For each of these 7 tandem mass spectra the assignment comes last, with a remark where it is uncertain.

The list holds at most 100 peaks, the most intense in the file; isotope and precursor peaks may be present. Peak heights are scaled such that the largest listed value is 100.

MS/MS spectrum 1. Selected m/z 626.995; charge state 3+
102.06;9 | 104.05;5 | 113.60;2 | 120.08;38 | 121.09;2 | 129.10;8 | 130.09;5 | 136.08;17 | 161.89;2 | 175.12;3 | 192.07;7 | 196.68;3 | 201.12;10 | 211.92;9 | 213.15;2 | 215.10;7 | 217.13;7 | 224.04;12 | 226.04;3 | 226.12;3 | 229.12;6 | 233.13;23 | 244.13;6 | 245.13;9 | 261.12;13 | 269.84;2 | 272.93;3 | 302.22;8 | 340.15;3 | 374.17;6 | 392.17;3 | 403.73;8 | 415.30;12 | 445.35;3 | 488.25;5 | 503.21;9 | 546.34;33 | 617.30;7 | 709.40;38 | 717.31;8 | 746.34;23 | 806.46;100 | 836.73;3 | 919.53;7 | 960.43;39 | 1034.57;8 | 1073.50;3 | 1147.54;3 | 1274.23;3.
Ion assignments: 302.22 (y2+) | 415.30 (y3+) | 546.34 (y4+) | 709.40 (y5+) | 806.46 (y6+) | 403.73 (y6++) | 919.53 (y7+) | 1034.57 (y8+) | 244.13 (b2+) | 488.25 (b4+) | 617.30 (b5+) | 746.34 (b6+) | 960.43 (b8+) | 1073.50 (b9+) | 226.12 (b2-H2O+) | 201.12 (EV-CO internal) | 215.10 (VD internal) | 217.13 (PF-CO internal) | 229.12 (EV internal) | 233.13 (PY-CO internal) | 245.13 (PF internal) | 261.12 (PY internal) | 374.17 (PFE internal) | 392.17 (PYM internal) | 503.21 (PFEE internal) | 717.31 (PFEEVD internal) | 102.06 (immonium E) | 104.05 (immonium M) | 120.08 (immonium F) | 136.08 (immonium Y) | 121.09 (immonium F isotope)
Best candidate: KDPFEEVDLPYMLLR(me)
Probability: 0.75

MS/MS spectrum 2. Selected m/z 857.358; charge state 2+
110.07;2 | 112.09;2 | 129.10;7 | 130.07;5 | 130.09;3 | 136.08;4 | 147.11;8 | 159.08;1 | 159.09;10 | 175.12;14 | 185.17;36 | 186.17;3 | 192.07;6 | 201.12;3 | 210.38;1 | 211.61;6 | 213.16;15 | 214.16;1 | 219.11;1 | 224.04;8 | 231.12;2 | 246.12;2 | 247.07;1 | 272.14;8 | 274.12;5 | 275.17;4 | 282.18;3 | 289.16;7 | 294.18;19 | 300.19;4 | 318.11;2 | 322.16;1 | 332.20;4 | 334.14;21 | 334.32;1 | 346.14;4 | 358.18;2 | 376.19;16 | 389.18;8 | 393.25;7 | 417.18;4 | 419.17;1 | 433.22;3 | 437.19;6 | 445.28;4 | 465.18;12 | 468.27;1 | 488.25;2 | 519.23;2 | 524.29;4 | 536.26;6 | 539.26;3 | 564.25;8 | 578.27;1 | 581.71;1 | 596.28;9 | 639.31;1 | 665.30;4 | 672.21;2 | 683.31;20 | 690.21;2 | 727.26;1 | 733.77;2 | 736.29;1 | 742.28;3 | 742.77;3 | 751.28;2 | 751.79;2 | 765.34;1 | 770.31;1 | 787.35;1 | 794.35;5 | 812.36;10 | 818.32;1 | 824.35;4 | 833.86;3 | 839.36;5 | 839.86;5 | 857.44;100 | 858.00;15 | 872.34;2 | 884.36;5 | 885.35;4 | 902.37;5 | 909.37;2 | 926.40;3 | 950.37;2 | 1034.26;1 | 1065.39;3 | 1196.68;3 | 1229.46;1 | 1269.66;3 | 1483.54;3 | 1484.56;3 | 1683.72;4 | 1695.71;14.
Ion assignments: 175.12 (y1+) | 289.16 (y2+) | 376.19 (y3+) | 539.26 (y4+) | 596.28 (y5+) | 683.31 (y6+) | 812.36 (y7+) | 926.40 (y8+) | 1065.39 (y9+) | 751.28 (y12++) | 213.16 (b2+) | 300.19 (b3+) | 902.37 (b7+) | 272.14 (y2-NH3+) | 358.18 (y3-H2O+) | 578.27 (y5-H2O+) | 665.30 (y6-H2O+) | 794.35 (y7-H2O+) | 909.37 (y8-NH3+) | 1483.54 (y12-H2O+) | 742.28 (y12-H2O++) | 742.77 (y12-NH3++) | 282.18 (b3-H2O+) | 468.27 (b4-H2O+) | 770.31 (b6-H2O+) | 884.36 (b7-H2O+) | 885.35 (b7-NH3+) | 185.17 (a2+) | 201.12 (IS internal) | 246.12 (SW-CO internal) | 274.12 (SW internal) | 112.09 (immonium R-NH3) | 136.08 (immonium Y) | 159.09 (immonium W) | 186.17 (a2+ isotope) | 214.16 (b2+ isotope) | 751.79 (y12++ isotope)
Best candidate: VISWYDNESGYSNR and an aluminium ion in place of three protons (+23.958 Da), position not fixed by the fragments
Probability: 0.90
Protein's organism: Bacillus subtilis

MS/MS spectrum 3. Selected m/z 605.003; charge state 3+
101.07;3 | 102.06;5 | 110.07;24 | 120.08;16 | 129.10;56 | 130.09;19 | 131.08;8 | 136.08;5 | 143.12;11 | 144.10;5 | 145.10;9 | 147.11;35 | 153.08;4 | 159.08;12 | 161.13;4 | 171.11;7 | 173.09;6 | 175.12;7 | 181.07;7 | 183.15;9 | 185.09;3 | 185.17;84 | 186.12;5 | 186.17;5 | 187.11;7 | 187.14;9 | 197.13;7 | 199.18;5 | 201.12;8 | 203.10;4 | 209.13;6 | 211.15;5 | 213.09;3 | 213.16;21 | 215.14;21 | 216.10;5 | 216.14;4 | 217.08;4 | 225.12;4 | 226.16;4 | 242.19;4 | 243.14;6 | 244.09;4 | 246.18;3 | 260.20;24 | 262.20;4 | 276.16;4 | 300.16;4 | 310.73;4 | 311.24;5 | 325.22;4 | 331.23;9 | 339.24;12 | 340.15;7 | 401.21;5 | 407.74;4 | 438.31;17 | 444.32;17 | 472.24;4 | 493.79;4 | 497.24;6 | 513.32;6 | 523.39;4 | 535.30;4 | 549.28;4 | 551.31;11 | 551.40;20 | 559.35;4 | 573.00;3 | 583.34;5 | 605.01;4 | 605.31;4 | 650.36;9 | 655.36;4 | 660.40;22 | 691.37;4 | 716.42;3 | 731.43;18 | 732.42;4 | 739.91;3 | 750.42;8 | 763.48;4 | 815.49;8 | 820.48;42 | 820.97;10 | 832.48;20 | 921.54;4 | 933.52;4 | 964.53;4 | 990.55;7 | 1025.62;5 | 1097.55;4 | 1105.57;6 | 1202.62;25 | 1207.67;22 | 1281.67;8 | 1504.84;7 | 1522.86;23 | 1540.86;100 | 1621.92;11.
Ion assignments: none
Best candidate: not identified

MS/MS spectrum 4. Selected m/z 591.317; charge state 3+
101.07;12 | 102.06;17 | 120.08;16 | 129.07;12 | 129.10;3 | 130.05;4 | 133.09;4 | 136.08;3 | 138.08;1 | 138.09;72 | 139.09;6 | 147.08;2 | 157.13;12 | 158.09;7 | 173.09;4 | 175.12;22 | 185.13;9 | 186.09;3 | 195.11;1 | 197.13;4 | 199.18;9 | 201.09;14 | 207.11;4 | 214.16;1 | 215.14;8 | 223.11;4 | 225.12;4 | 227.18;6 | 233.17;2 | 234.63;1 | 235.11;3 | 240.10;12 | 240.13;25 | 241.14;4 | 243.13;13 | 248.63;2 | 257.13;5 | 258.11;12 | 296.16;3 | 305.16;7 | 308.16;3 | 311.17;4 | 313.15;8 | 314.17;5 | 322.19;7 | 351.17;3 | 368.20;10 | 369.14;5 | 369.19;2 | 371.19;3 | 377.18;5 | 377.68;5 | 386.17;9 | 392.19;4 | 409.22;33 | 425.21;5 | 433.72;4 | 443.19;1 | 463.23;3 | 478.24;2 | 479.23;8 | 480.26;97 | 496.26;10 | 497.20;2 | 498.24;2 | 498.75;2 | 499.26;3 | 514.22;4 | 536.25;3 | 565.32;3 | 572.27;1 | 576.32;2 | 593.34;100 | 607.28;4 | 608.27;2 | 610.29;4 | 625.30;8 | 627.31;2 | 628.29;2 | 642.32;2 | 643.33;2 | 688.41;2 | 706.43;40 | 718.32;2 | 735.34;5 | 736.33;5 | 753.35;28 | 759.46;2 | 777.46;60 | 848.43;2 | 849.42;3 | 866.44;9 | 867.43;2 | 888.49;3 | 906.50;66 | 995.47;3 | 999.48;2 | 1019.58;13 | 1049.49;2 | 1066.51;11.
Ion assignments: none
Best candidate: none found

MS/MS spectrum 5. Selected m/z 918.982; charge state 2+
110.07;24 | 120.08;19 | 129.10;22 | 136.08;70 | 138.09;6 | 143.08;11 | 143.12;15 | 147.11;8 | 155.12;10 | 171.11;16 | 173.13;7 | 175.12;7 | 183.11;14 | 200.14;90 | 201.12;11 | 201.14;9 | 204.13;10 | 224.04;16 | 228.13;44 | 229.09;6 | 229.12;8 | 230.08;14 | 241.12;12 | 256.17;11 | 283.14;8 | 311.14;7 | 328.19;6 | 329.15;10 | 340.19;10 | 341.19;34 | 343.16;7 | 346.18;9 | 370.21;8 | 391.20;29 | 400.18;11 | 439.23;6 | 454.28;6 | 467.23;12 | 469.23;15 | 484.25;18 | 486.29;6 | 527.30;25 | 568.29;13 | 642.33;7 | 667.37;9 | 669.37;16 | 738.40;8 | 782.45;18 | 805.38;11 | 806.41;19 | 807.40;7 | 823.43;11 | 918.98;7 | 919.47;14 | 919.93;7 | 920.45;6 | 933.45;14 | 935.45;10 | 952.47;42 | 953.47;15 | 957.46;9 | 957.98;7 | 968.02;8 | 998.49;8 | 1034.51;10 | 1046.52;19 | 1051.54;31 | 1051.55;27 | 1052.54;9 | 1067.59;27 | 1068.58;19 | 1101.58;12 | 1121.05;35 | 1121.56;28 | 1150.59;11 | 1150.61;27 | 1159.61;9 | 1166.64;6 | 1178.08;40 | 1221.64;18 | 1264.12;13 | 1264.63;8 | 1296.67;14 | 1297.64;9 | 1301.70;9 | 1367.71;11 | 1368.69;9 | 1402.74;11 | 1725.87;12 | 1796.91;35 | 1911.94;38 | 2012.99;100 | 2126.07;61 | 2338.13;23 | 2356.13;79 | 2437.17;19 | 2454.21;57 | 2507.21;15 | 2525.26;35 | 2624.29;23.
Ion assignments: 175.12 (y1+) | 1101.58 (y9+) | 1301.70 (y11+) | 1402.74 (y12+) | 201.12 (b2+) | 183.11 (b2-H2O+) | 346.18 (b3-H2O+) | 173.13 (a2+) | 918.98 (precursor++) | 136.08 (immonium Y)
Best candidate: LSYATSLDLLE(me)EAIER
Probability: 0.15
Other contenders: LSYATSLDLLEE(me)AIER, 0.10; LSYATSLDLLEEAIE(me)R, 0.10

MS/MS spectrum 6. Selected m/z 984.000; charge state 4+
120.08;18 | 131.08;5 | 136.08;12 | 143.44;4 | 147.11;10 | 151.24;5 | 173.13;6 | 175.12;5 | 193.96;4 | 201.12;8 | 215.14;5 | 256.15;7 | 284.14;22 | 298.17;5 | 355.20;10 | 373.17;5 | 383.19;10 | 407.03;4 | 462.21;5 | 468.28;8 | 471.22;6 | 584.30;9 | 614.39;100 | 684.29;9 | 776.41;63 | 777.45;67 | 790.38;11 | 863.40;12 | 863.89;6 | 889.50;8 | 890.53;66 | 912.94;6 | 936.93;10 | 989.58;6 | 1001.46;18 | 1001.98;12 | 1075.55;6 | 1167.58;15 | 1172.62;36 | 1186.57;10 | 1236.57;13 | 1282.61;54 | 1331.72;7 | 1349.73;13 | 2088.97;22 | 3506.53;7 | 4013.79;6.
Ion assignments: 147.11 (y1+) | 614.39 (y6+) | 777.45 (y7+) | 890.53 (y8+) | 1349.73 (y13+) | 684.29 (b5+) | 471.22 (b8++) | 1167.58 (b10+) | 584.30 (b10++) | 1282.61 (b11+) | 863.40 (b15++) | 1001.46 (b17++) | 2088.97 (b18+) | 1186.57 (b21++) | 1331.72 (y13-H2O+) | 462.21 (b8-H2O++) | 173.13 (VT-CO internal) | 201.12 (VT internal) | 215.14 (TL internal) | 298.17 (ISP internal) | 355.20 (PGTV internal) | 373.17 (N(deam)GVT internal) | 383.19 (PDAV internal) | 468.28 (PGTVI internal) | 136.08 (immonium Y) | 863.89 (b15++ isotope)
Best candidate: RHM(ox)QN(deam)GVTLIDPMNTYISPDAVIGSDTVIYPGTVIK
Probability: 0.85
Other contenders: RHM(ox)Q(deam)NGVTLIDPMNTYISPDAVIGSDTVIYPGTVIK, 0.05
Backbone bonds with an ion: 13 of 35 | Protein's organism: Bacillus subtilis | Order not fixed by the main ion series: R1-N5, G6-T8, P12-T15, Y16-I17, P19-A21, V22-I23, G24-V28, P31-I35

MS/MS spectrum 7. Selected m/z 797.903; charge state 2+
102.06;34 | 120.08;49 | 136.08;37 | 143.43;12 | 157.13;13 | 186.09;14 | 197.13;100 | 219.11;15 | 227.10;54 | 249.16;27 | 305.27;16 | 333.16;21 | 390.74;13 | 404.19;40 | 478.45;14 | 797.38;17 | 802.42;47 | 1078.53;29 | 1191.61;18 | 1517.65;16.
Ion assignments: 802.42 (y6+) | 1078.53 (y8+) | 1191.61 (y9+) | 219.11 (b2+) | 333.16 (b3+) | 404.19 (b4+) | 102.06 (immonium E) | 120.08 (immonium F)
Best candidate: FANAIFEPLW(ox)TNR
Probability: 0.35
Other contenders: FANAIFEP(ox)LWTNR, 0.05

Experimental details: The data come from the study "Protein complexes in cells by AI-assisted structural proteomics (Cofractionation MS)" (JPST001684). The sample derives from Bacillus subtilis subsp. subtilis str. 168. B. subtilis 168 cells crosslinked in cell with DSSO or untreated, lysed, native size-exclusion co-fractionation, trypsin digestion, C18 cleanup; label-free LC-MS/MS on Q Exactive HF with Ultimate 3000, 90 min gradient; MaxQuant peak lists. Cleaved with trypsin.